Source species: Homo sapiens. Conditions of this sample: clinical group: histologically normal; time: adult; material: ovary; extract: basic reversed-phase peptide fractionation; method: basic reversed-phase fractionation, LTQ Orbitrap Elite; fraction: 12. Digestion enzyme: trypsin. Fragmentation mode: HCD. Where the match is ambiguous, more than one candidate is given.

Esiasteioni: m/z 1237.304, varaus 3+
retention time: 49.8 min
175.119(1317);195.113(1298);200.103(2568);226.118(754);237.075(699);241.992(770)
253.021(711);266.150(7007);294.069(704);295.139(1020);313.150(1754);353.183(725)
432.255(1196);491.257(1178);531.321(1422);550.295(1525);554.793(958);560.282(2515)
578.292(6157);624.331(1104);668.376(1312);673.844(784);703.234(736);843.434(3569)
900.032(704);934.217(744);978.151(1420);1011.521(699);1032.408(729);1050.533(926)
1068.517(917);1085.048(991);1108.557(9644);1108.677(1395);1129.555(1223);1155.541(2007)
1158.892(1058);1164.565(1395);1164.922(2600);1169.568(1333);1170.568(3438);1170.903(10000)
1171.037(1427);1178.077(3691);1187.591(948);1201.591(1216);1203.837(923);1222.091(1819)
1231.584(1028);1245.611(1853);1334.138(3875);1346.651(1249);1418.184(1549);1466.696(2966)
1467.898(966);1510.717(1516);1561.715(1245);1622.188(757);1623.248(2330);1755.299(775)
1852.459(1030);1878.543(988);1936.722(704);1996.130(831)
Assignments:
y1 +R	175.119
y4 +GLS	432.255
y5 +V	531.321
y6 +H	668.376
y9 +SQQ	1011.521
y10 +P	1108.557
y10²⁺	554.793
y12²⁺ +TH	673.844
y22²⁺	1129.555
b2 +AQ	200.103
y23-NH3²⁺	1169.568
Plausible peptides:
1. AQPPAPQSPPAPQSPPAGTLSGLSQTHPSQQHVGLSR via the M+1 peak (60%)
Observed mass: 3708.890 Da (M+1 peak)